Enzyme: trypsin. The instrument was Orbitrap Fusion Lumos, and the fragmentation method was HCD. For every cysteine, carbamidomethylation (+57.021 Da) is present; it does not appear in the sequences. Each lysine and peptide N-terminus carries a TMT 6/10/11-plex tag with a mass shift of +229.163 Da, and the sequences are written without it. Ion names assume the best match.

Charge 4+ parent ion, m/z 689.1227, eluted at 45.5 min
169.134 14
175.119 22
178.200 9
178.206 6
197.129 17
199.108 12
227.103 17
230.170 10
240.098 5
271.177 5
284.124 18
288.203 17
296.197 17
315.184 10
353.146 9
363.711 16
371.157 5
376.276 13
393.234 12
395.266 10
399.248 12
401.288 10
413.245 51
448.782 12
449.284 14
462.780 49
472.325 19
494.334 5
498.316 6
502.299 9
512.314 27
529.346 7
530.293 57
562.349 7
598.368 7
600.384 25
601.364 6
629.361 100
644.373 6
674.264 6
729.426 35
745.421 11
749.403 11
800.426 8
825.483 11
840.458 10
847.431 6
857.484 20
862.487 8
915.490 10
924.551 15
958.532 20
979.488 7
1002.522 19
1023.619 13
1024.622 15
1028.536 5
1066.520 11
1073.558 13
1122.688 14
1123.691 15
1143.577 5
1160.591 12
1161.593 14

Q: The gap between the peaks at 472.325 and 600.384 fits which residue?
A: The interval measures 128.059 and matches glutamine (Q), residue mass 128.059.

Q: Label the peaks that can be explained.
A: 629.361 [b(3)], 530.293 [b(2)], 413.245 [b(5)^2], 462.780 [b(6)^2], 729.426 [y(6)], 512.314 [b(7)^2], 600.384 [y(5)], 175.119 [y(1)], 857.484 [y(7)], 958.532 [y(8)], 472.325 [y(4)], 284.124 [internal-PEG], 288.203 [y(2)], 197.129 [internal-VP], 227.103 [internal-PE], 296.197 [internal-VPV], 363.711 [b(4)^2], 1024.622 [b(7) M+1], 924.551 [b(6)], 1123.691 [b(8) M+1], 1161.593 [y(10) M+1], 169.134 [internal-VP-CO], 1122.688 [b(8)], 1073.558 [y(9)], 1023.619 [b(7)], 1160.591 [y(10)], 199.108 [internal-PE-CO], 393.234 [b(1)], 825.483 [b(5)], 315.184 [b(3)^2], 401.288 [y(3)], 840.458 [y(7)-NH3], 230.170 [cleaved tag], 395.266 [internal-VPVV], 502.299 [a(2)], 601.364 [a(3)], 271.177 [y(2)-NH3], 371.157 [internal-PEGS], 494.334 [internal-PVVVV]

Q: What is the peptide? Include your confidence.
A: YHVPVVVVPEGSTSDTQEQAILR, 0.99

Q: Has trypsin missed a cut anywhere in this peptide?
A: Missed cleavages: none.

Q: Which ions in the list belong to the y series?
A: y1, y2, y3, y4, y5, y6, y7, y8, y9 and y10.